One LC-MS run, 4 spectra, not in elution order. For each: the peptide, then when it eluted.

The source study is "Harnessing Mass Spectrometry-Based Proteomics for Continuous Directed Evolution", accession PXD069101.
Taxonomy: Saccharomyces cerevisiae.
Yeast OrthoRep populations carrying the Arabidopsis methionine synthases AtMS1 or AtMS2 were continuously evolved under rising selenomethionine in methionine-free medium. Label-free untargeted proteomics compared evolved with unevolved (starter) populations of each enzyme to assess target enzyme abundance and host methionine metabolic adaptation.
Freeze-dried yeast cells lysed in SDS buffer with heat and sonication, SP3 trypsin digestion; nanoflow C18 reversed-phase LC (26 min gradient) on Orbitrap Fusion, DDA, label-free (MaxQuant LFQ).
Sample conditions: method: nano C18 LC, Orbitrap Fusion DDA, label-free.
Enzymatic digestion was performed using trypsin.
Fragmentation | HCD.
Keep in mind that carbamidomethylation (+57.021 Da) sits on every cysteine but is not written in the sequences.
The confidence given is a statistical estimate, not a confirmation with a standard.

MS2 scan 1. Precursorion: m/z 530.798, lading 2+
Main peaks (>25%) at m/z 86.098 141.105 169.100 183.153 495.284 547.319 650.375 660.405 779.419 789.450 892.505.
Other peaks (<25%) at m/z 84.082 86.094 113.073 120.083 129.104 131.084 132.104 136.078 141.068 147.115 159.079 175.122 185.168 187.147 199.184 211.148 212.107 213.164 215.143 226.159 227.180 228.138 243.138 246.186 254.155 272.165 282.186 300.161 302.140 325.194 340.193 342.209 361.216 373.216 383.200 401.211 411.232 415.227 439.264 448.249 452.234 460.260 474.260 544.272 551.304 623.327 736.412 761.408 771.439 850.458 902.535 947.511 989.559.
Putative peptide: APLEVVNYR [0.99]
Explained peaks:
* 86.10 = imm. L/I
* 136.08 = imm. Y
* 141.11 = a2
* 169.10 = b2
* 175.12 = y1
* 183.15 = internal-PL-CO
* 211.15 = internal-PL
* 215.14 = internal-LE-CO
* 243.14 = internal-LE
* 282.19 = b3
* 340.19 = internal-PLE
* 342.21 = internal-LEV
* 411.23 = b4
* 439.26 = internal-PLEV
* 452.23 = y3
* 495.28 = y8++
* 551.30 = y4
* 650.38 = y5
* 761.41 = y6-H2O
* 779.42 = y6
* 892.51 = y7
* 989.56 = y8
RT (min): 14.8

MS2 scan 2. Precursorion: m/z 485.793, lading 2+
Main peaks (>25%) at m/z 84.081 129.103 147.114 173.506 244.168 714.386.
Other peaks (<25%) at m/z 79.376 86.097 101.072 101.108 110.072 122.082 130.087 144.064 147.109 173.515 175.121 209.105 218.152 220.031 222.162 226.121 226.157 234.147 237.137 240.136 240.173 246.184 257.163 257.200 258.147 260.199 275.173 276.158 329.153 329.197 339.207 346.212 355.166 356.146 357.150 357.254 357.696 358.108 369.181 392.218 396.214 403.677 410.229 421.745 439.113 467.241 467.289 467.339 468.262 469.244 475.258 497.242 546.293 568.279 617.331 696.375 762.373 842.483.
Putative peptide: KKPAAEGAAK [0.99]
Explained peaks:
* 84.08 = imm. K-NH3
* 101.11 = a1
* 129.10 = y1-H2O
* 130.09 = y1-NH3
* 147.11 = y1
* 218.15 = y2
* 240.14 = internal-PAA
* 240.17 = b2-NH3
* 257.20 = b2
* 346.21 = y4
* 357.70 = y8++
* 369.18 = internal-PAAE
* 421.75 = y9++
* 475.26 = y5
* 497.24 = internal-PAAEGA
* 546.29 = y6
* 617.33 = y7
* 696.38 = y8-H2O
* 714.39 = y8
* 842.48 = y9
RT (min): 5.6

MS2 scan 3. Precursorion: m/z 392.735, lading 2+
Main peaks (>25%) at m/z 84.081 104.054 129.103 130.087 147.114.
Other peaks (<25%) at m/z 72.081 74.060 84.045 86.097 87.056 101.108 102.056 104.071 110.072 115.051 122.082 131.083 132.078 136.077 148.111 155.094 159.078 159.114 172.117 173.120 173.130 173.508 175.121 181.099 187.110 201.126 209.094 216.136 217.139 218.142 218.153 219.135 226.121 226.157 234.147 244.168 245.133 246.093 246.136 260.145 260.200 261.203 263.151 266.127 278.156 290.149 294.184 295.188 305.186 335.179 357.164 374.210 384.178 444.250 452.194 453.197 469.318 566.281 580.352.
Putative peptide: SVEPKPK [0.90]
Explained peaks:
* 72.08 = imm. V
* 84.05 = imm. E-H2O
* 84.08 = imm. K-NH3
* 101.11 = imm. K
* 102.06 = imm. E
* 129.10 = y1-H2O
* 130.09 = y1-NH3
* 147.11 = y1
* 159.11 = a2
* 187.11 = b2
* 226.16 = y2-H2O
* 244.17 = y2
* 469.32 = y4
* 580.35 = y5-H2O
RT (min): 6.3

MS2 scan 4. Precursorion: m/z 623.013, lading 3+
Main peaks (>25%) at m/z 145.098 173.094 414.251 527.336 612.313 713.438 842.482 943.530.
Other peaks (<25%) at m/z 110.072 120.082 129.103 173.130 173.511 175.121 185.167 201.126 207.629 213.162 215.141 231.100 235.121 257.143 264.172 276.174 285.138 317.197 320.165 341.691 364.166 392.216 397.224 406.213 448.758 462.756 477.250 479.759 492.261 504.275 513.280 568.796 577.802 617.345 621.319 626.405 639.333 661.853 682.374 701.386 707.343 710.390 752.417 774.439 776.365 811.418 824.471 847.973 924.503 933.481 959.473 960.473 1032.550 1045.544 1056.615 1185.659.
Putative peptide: TAFKPHELTESVLPAAR [0.99]
Explained peaks:
* 110.07 = imm. H
* 120.08 = imm. F
* 145.10 = a2
* 173.09 = b2
* 175.12 = y1
* 185.17 = internal-VL-CO
* 207.63 = y4++
* 213.16 = internal-VL
* 215.14 = internal-LT
* 231.10 = internal-TE
* 235.12 = internal-PH
* 264.17 = y5++
* 276.17 = internal-FK
* 317.20 = y3
* 320.17 = b3
* 341.69 = b6++
* 364.17 = internal-PHE
* 397.22 = y4-NH3
* 406.21 = b7++
* 414.25 = y4
* 462.76 = b8++
* 477.25 = internal-PHEL
* 492.26 = internal-KPHE
* 504.28 = b9-H2O++
* 513.28 = b9++
* 527.34 = y5
* 568.80 = b10-H2O++
* 577.80 = b10++
* 612.31 = b11-H2O++
* 621.32 = b11++
* 626.41 = y6
* 682.37 = b6
* 701.39 = y13-H2O++
* 707.34 = internal-PHELTE
* 710.39 = y13++
* 713.44 = y7
* 774.44 = y14++
* 811.42 = b7
* 824.47 = y8-H2O
* 842.48 = y8
* 847.97 = y15++
* 924.50 = b8
* 943.53 = y9
* 1056.62 = y10
* 1185.66 = y11
RT (min): 16.1